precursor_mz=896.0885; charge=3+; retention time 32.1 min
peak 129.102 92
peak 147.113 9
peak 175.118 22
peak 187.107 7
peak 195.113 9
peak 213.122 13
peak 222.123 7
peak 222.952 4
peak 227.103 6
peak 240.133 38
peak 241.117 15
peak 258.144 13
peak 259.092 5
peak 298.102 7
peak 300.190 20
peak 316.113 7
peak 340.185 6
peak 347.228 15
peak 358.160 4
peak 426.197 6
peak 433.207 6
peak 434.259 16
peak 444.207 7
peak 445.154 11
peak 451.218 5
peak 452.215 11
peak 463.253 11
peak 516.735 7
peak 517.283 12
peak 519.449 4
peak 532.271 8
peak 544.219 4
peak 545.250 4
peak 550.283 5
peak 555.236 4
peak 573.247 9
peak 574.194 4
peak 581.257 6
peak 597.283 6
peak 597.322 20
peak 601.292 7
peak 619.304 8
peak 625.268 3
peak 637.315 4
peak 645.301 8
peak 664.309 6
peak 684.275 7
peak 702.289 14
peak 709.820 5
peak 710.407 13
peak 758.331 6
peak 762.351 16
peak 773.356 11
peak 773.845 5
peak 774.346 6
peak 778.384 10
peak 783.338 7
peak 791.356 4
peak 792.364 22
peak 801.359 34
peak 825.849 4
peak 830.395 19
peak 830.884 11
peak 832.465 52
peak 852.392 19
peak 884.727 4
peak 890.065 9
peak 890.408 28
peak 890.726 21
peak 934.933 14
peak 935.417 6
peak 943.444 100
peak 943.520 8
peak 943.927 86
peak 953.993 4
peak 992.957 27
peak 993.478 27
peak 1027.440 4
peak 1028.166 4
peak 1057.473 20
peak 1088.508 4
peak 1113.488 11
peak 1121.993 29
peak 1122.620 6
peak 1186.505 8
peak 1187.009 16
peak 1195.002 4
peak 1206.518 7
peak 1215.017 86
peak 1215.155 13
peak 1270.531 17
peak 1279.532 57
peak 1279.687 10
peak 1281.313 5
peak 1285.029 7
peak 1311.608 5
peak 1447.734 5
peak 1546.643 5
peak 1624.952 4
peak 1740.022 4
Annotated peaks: y1 175.118 | y4 517.283 | y7++ 452.215 | y8++ 516.735 | y9++ 581.257 | y10++ 645.301 | y11++ 709.820 | y12++ 773.845 | y13++ 830.395 | y15++ 943.444 | y19+++ 791.356 | b2 258.144 | b4 444.207 | b5 573.247 | b6 702.289 | b7 801.359 | b9 1027.440 | y3-NH3++ 222.123 | y6-NH3 758.331 | y15-NH3++ 934.933 | y18-NH3++ 1113.488 | y20-NH3++ 1206.518 | b2-H2O 240.133 | b2-NH3 241.117 | b4-H2O 426.197 | b5-H2O 555.236 | b6-H2O 684.275 | b7-H2O 783.338 | a5 545.250 | prec-H2O+++ 890.065 | prec-NH3+++ 890.408 | int. EGE-H2O 298.102 | int. EGE 316.113 | int. PEI 340.185 | int. EEV 358.160 | int. EGEE 445.154 | int. PEIQE 597.283 | y12++ isotope 774.346
Likeliest peptide: KEGEEEVPEIQEKEEQEEGRER, 99%
Elemental formula: C109H176N32O47
Calculated mass: 2685.2366 Da
Share of listed intensity explained: 34%
Protein: Mitotic deacetylase-associated SANT domain protein (MIDEAS, Q6PJG2)
Precursor neutral mass: 2685.244 Da
Order taken from the database: K1-E2, P8-E9, Q16-E18, G19-E21

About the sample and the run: Species of origin: Homo sapiens. Protease used: trypsin. Tandem mass spectra were obtained by HCD.